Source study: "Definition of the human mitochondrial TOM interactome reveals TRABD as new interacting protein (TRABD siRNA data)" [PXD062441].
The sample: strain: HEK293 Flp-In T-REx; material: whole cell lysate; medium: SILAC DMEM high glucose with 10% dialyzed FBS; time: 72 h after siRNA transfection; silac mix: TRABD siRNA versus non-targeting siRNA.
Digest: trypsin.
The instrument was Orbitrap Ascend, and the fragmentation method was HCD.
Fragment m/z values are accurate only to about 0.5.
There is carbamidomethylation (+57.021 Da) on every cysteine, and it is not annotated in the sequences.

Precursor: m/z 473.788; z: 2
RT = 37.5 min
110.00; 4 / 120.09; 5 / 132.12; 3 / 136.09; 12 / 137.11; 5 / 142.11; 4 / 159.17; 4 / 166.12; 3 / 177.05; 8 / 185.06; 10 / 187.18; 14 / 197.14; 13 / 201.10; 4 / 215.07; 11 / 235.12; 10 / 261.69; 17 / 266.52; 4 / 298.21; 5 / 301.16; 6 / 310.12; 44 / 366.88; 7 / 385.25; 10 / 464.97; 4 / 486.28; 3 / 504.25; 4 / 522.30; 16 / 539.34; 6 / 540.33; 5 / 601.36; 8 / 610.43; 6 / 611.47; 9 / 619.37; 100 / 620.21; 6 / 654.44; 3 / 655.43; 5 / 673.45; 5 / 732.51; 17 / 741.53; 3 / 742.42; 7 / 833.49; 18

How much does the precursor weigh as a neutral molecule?
Taking the proton mass 1.00728 off the m/z and then multiplying by 2 gives 945.561 Da.

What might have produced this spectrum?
{"LTLPHSIR[Label:13C(6)15N(4)]": "99%"}

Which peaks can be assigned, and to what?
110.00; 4 H immonium / 120.09; 5 ? / 132.12; 3 ? / 136.09; 12 ? / 137.11; 5 ? / 142.11; 4 ? / 159.17; 4 ? / 166.12; 3 ? / 177.05; 8 ? / 185.06; 10 y1 / 187.18; 14 a2 / 197.14; 13 b2-H2O / 201.10; 4 ? / 215.07; 11 b2 / 235.12; 10 ? / 261.69; 17 y4++ / 266.52; 4 ? / 298.21; 5 y2 / 301.16; 6 ? / 310.12; 44 y5++ or b3-H2O / 366.88; 7 y6++ / 385.25; 10 y3 / 464.97; 4 precursor-H2O++ / 486.28; 3 ? / 504.25; 4 y4-H2O / 522.30; 16 y4 / 539.34; 6 ? / 540.33; 5 ? / 601.36; 8 y5-H2O / 610.43; 6 ? / 611.47; 9 ? / 619.37; 100 y5 / 620.21; 6 y5 13C / 654.44; 3 ? / 655.43; 5 ? / 673.45; 5 ? / 732.51; 17 y6 / 741.53; 3 ? / 742.42; 7 ? / 833.49; 18 y7

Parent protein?
Ribosomal L1 domain-containing protein 1 (RSL1D1, O76021), residues 82 to 89.